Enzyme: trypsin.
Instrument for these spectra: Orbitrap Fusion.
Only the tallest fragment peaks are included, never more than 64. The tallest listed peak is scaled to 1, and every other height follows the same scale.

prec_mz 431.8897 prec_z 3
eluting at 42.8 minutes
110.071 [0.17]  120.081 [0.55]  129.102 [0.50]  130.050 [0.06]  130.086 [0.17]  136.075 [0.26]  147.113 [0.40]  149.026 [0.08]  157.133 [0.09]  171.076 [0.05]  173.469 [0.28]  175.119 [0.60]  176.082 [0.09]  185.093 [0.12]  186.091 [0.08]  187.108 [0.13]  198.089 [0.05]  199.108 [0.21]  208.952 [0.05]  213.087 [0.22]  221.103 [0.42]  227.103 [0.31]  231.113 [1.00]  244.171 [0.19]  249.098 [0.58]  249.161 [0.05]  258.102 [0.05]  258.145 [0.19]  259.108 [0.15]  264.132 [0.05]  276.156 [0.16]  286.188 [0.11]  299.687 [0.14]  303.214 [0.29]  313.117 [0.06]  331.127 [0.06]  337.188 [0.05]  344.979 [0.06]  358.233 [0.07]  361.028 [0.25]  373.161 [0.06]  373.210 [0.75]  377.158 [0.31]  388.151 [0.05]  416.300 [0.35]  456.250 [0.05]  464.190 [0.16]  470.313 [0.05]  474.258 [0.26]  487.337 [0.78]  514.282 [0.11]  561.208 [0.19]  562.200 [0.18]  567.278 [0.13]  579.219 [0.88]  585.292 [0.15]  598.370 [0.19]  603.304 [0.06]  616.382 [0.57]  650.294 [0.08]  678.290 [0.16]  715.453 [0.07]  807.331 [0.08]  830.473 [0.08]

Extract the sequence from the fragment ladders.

The neutral mass is 1292.647 Da for the 3+ precursor at m/z 431.8897.

y ladder as read from the C-terminus, with water plus a proton (19.018) as the base:
y1 175.119: +156.101 = R
y2 303.214: +128.095 = K
y3 416.300: +113.086 = L/I
y4 487.337: +71.037 = A
y5 616.382: +129.045 = E
y6 715.453: +99.071 = V
y7 830.473: +115.020 = D
Final y -> MH+: 463.18 = an unresolved gap

b series read N-terminus first; origin at a proton (1.007):
b2 249.098: +248.091 = perhaps M(+15.99) + T (order unknown)
b3 377.158: +128.060 = Q
b4 464.190: +87.032 = S
b5 579.219: +115.029 = D
b6 678.290: +99.071 = V
b7 807.331: +129.041 = E

That gives {248.091}QSDVEALKR; these steps do not settle the rest. L = Leu or Ile.

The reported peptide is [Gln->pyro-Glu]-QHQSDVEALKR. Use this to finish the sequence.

Gap 248.091 -> [Gln->pyro-Glu]-QH (248.091)
Peptide mass: 1292.647 Da (calculated).

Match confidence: 99%
Peak annotations:
b5	579.219
y4	487.337
y1	175.119
b2	249.098
y5	616.382
a2	221.103
y3	416.300
b3	377.158
y2	303.214
y4++	244.171
y5-H2O	598.370
b5-H2O	561.208
b5-NH3	562.200
imm. H	110.071
b4	464.190
b6	678.290
y5-H2O++	299.687
y9-H2O++	514.282
y2-NH3	286.188
a6	650.294
b7	807.331
y7	830.473
y6	715.453
y6++	358.233
internal QSD	331.127
internal QSD-H2O	313.117
y4-NH3	470.313